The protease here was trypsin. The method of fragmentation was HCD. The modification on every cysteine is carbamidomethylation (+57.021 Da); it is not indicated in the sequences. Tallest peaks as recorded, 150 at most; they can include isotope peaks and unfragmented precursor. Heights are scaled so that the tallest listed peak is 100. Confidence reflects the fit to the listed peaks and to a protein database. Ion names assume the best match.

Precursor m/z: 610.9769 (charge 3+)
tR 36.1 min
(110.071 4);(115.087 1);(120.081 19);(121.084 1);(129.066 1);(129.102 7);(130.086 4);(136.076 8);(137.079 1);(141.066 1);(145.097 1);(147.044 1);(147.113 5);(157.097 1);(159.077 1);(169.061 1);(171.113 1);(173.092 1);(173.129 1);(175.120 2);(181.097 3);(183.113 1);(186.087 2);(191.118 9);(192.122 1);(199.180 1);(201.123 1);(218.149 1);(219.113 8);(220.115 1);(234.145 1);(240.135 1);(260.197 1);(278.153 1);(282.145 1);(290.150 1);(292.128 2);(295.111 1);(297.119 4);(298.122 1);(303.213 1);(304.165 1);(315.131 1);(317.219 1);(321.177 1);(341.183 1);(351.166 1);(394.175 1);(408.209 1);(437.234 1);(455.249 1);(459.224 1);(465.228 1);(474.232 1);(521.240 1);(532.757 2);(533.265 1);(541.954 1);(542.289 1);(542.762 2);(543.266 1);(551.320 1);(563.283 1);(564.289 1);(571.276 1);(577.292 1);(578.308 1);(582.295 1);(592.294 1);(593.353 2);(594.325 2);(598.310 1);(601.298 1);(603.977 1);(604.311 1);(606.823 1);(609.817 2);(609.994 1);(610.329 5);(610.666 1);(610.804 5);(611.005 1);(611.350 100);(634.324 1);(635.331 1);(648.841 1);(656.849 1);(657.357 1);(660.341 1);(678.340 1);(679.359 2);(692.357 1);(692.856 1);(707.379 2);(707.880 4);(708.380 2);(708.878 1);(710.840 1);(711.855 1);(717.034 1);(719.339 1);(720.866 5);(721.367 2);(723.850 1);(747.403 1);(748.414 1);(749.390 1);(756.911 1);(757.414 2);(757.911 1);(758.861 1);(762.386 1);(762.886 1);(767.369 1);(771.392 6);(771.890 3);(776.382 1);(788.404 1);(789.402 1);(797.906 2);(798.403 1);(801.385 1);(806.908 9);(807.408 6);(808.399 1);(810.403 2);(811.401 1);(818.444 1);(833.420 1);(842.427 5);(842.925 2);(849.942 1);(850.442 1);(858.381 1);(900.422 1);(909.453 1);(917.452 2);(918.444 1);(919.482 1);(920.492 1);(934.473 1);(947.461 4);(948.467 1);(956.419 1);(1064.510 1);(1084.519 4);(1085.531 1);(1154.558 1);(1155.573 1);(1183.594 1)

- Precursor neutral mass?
  By the relation M = (m/z − 1.00728) × 3, M is 1829.909 Da.

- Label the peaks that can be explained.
  110.07 → imm H
120.08 → imm F
121.08 → imm F isotope
129.10 → y1-18
130.09 → y1-17
141.07 → int. TG-18
145.10 → int. AT-28
147.11 → y1
159.08 → int. TG
171.11 → int. GL
173.09 → int. AT
173.13 → int. SL-28
183.11 → int. SL-18
191.12 → a2
192.12 → a2 isotope
201.12 → int. SL
219.11 → b2
220.12 → b2 isotope
234.15 → y2
290.15 → b3
321.18 → y3
408.21 → y4
465.23 → y9-18(2+)
474.23 → y9(2+)
542.76 → y10(2+)
543.27 → y10(2+) isotope
578.31 → y6
592.29 → y11(2+)
648.84 → y12(2+)
679.36 → y7
692.36 → y13(2+)
692.86 → y13(2+) isotope
711.86 → y14-18(2+)
720.87 → y14(2+)
721.37 → y14(2+) isotope
747.40 → b8
762.39 → y15-18(2+)
762.89 → y15-18(2+) isotope
771.39 → y15(2+)
771.89 → y15(2+) isotope
797.91 → y16-18(2+)
798.40 → y16-18(2+) isotope
806.91 → y16(2+)
807.41 → y16(2+) isotope
810.40 → y8
811.40 → y8 isotope
833.42 → y17-18(2+)
842.43 → y17(2+)
842.93 → y17(2+) isotope
947.46 → y9
948.47 → y9 isotope
1084.52 → y10
1085.53 → y10 isotope
1183.59 → y11

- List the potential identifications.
  FAATGSLVHHMTGLSSSK - 99%

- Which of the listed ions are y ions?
  y1, y2, y3, y4, y6, y7, y8, y9, y10, y11, y12, y13, y14, y15, y16 and y17.

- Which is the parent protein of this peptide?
  Polymerase delta-interacting protein 3 (Poldip3, Q8BG81, Mus musculus), residues 201 to 218.

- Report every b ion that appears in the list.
  b2, b3 and b8.

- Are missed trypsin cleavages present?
  Zero.